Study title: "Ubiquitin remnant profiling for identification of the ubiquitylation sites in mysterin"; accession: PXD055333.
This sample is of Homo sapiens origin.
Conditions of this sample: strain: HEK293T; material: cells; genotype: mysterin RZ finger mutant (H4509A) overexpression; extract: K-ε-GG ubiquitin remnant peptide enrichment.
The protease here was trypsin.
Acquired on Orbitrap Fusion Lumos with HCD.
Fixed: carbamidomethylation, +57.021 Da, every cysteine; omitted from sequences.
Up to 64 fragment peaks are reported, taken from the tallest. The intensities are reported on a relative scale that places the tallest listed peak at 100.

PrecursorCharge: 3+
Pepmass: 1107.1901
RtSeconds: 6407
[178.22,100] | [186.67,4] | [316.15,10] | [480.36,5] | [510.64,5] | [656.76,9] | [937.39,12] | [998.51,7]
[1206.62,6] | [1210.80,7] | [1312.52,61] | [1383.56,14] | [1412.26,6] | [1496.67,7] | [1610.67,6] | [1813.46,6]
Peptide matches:
1. SLDIYSFIK[+114.0429]EANTLNLAPYDACWNACR [60%]
2. another sequence or form [40%]
Marked peaks: 316.15: b3, 656.76: y10++, 937.39: y7, 1312.52: y10, 1383.56: y11, 1496.67: y12, 1610.67: y13